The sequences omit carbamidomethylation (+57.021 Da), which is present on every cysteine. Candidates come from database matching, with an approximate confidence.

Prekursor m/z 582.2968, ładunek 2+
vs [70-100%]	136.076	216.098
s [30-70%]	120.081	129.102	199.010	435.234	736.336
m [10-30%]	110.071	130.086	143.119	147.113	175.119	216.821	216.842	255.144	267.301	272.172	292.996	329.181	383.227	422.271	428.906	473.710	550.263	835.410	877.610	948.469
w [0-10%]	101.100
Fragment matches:
y1 +R: 175.119
y2 +P: 272.172
y3 +Y: 435.234
y4 +D: 550.263
y5 +W: 736.336
y6 +V: 835.410
b2 +TN: 216.098
b3 +L: 329.181
y2-NH3: 255.144
Imm-Y: 136.076
First choice: TNLVWDYPR (very high, 99%)
Modifications: none
Chemical formula: C54H78N14O15
Mass error: +1.7 ppm
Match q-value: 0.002
Species: Anncaliia algerae
Residues whose order the peaks leave open: T1-N2

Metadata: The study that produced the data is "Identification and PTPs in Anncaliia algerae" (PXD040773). This one is from Anncaliia algerae. Spores germinated 2 h at 20 °C; polar tubes sonicated and purified by centrifugation; proteins extracted (total SDS/DTT, SDS, or sequential SDS then DTT), trypsin digested; nano-LC C18, Q Exactive HF-X, data-dependent acquisition, Mascot search. Experimental condition: material: purified polar tubes from germinated spores; extract: total extract: 2.5% SDS with 100 mM DTT. Enzymatic digestion was performed using trypsin. Which fragmentation method? HCD.